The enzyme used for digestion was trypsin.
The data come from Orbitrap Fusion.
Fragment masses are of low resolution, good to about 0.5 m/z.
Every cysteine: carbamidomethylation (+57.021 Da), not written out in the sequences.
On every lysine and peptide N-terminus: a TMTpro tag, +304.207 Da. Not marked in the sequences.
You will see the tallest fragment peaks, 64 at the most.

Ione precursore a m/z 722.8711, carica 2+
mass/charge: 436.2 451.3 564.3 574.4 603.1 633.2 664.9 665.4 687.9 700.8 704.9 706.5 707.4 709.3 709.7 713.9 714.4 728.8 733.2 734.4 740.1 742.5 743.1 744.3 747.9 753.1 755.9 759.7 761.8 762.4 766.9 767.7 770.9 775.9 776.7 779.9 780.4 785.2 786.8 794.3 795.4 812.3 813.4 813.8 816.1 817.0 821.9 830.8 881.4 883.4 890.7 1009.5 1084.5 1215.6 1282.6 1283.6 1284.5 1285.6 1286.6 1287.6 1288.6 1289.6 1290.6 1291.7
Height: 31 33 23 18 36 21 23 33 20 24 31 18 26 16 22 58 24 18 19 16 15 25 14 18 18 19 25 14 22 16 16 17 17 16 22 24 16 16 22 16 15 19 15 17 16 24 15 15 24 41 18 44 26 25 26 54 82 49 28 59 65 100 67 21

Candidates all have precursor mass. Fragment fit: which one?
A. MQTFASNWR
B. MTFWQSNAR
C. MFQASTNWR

The answer is A. Matched fragment ions of the b and y series: 10 for A, 3 for B and 4 for C.

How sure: secure, 99%
Peak labels: b1+ 436.2, b2+ 564.3, y5+ 633.2, b3+ 665.4, precursor-H2O++ 713.9, y6-H2O+ 762.4, y6+ 780.4, b4-H2O+ 794.3, y7+ 881.4, b5+ 883.4, y8+ 1009.5, b7+ 1084.5